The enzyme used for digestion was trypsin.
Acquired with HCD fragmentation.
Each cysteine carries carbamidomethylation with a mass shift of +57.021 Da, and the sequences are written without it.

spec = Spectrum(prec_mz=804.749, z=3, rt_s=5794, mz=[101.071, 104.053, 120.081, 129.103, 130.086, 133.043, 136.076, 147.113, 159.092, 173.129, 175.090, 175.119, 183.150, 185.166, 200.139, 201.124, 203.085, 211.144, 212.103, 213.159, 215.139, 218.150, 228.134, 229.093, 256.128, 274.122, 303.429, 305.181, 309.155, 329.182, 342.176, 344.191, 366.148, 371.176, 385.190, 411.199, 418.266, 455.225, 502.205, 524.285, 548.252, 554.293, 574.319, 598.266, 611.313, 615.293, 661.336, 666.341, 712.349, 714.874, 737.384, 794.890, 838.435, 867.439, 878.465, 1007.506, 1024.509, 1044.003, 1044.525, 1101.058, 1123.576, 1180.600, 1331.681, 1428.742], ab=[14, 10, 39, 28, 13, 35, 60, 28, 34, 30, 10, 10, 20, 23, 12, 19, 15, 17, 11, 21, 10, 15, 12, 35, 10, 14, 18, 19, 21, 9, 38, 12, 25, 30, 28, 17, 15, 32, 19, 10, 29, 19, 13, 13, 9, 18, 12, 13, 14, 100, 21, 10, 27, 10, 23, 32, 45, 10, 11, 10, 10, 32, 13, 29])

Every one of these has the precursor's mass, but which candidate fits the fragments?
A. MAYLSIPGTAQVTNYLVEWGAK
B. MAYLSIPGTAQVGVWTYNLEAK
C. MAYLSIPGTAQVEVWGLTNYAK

Option B.

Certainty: 0.99
Peak labels:
- 101.071: immonium Q
- 104.053: immonium M
- 129.103: y1-H2O
- 130.086: y1-NH3
- 136.076: immonium Y
- 147.113: y1
- 159.092: immonium W
- 175.090: a2
- 200.139: y2-H2O
- 201.124: y2-NH3
- 203.085: b2
- 218.150: y2
- 256.128: internal PGT
- 329.182: y3-H2O
- 366.148: b3
- 455.225: internal PGTAQ
- 548.252: b5-H2O
- 554.293: internal PGTAQV
- 574.319: y5
- 661.336: b6-H2O
- 737.384: y6
- 838.435: y7
- 867.439: y16 2+
- 1024.509: y8
- 1123.576: y9
- 1180.600: y10
Probably co-isolated: NNLCLPICPPNIESMEILGTK, charge 3, m/z 805.07; its peaks: b2 229.093, y3 305.181, b3 342.176, y4 418.266, b4 502.205, b5 615.293, b6 712.349, y8 878.465, y9 1007.506, y12 1331.681, y13 1428.742